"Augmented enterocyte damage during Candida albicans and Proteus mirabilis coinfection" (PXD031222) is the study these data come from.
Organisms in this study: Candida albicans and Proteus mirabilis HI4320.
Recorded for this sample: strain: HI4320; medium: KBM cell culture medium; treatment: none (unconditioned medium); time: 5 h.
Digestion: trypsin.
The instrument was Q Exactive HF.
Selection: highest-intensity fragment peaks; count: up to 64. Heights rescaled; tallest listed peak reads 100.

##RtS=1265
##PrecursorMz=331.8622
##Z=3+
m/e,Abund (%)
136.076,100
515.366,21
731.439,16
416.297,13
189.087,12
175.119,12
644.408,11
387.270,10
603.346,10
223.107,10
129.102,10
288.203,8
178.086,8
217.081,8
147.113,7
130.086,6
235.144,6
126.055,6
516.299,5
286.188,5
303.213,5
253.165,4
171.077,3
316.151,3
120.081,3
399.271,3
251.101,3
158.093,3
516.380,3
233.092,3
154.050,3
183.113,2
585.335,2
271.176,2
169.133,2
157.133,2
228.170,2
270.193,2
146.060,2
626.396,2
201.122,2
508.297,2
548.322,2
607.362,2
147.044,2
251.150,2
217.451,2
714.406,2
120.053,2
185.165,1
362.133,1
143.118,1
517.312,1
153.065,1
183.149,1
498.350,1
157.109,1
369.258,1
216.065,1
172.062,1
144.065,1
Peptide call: VYSEVLRK 0.99
Modifications: none
Formula: C45H76N12O13
Theoretical neutral mass: 992.5655 Da
Backbone bonds with an ion: 6 of 7
Source protein: CTP synthase (pyrG, B4EUF6)
Residues: 95-102
Organism: Proteus mirabilis
Precursor neutral mass: 992.565 Da
Residues the ladder does not order: V1-Y2
Assignments: y1 at 147.11; y2 at 303.21; y3 at 416.30; y4 at 515.37; y5 at 644.41; y6 at 731.44; y1-H2O at 129.10; y1-NH3 at 130.09; y2-NH3 at 286.19; y3-NH3 at 399.27; y5-H2O at 626.40; a2 at 235.14; int SE-CO at 189.09; int SE at 217.08; int YS-CO at 223.11; int YS-H2O at 233.09; int YS at 251.10; int LR at 270.19; int SEV at 316.15; int VLR at 369.26; Imm-Y at 136.08